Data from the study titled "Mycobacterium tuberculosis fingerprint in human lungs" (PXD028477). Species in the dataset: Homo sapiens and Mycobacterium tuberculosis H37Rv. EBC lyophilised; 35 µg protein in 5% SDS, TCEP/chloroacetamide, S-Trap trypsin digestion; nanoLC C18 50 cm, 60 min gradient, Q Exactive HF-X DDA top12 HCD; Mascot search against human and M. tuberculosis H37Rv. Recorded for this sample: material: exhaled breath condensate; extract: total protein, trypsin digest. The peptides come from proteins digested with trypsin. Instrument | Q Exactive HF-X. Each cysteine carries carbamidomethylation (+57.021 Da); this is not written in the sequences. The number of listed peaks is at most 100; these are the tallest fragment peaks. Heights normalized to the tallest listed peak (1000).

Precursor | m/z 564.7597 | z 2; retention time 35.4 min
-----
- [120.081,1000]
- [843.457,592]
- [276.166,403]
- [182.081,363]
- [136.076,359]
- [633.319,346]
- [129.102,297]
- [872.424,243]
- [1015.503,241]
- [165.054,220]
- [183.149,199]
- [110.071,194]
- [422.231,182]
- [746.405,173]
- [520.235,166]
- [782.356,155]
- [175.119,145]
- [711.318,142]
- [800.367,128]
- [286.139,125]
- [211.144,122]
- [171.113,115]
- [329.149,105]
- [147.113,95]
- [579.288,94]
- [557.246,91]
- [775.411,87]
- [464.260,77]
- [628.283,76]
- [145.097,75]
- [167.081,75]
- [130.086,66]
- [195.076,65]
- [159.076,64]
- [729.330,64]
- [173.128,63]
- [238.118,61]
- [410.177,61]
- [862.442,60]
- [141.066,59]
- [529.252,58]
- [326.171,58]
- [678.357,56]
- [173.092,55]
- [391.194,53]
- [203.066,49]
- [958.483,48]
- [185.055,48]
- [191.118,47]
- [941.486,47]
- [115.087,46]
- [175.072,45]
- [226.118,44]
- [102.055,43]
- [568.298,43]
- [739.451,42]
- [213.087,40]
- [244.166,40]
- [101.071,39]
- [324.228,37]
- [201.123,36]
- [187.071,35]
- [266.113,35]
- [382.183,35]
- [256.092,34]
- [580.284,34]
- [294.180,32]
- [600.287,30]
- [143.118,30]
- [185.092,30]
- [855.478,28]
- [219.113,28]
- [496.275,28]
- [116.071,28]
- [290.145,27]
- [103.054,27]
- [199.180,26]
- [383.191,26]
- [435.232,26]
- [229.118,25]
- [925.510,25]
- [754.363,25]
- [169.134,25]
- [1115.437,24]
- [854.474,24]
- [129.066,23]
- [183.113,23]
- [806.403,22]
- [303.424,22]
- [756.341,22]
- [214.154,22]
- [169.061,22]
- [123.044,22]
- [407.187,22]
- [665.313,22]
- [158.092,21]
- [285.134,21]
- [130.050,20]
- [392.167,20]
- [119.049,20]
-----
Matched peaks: 182.081 = y1+, 329.149 = y2+, 410.177 = b4+, 557.246 = b5+, 628.283 = b6+, 729.330 = b7+, 800.367 = b8+, 520.235 = y9-H2O++, 169.061 = b2-NH3+, 256.092 = b3-NH3+, 392.167 = b4-H2O+, 711.318 = b7-H2O+, 782.356 = b8-H2O+, 158.092 = a2+, 382.183 = a4+, 529.252 = a5+, 600.287 = a6+, 391.194 = int(FATA), 110.071 = imm. H, 120.081 = imm. F, 136.076 = imm. Y
Best match: ANSHFATAFY
Conf.: very strong
Mods: none; Formula: C53H69N13O15; Theoretical neutral mass: 1127.5036 Da; Share of listed intensity explained: 34%; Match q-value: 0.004; Source protein: Antithrombin-III (SERPINC1, P41361); Location: 87-96; Cleavage: one end was not made by the enzyme; Residues whose order the peaks leave open: A1-H4